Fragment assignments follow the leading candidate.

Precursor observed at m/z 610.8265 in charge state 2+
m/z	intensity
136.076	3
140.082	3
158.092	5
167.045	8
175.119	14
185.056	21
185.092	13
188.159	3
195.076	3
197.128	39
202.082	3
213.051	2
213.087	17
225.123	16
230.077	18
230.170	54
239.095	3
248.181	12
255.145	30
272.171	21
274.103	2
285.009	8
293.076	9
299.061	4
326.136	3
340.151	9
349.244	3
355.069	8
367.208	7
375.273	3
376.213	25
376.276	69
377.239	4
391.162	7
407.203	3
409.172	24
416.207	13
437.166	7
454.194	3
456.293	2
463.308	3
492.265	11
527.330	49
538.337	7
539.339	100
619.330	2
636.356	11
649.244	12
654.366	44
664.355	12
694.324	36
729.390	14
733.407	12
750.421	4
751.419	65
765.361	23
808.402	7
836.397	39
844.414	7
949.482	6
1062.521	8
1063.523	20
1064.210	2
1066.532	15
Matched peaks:
cleaved tag 230.170
y_5 527.330
b_6 836.397
b_4 694.324
y_2-NH3 255.145
b_5 765.361
y_2 272.171
y_1 175.119
y_7 729.390
b_2 492.265
y_8 844.414
a_6 808.402
b_7 949.482
y_1-NH3 158.092
b_1 377.239
a_1 349.244
int(SDA) 274.103
y_4 456.293
Top candidate: (tmt)-FDSDAAIPR
Confidence: near certain, 99%
Other contenders: none close
Mods: a TMT 6/10/11-plex tag on the N-terminus | Chemical formula: C51[13C]4H86N13[15N]O17 | Calculated monoisotopic mass: 1219.6400 Da | Error: -1.3 ppm | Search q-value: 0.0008 | From protein: HLA class I histocompatibility antigen, alpha chain F (HLA-F, P30511) | Residues: 57-65 | Taxon: Homo sapiens | Neutral mass: 1219.638 Da

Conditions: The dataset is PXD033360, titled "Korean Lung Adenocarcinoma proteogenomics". Source organism: Homo sapiens. Digest: trypsin. Tandem mass spectra were obtained on Q Exactive by means of HCD fragmentation.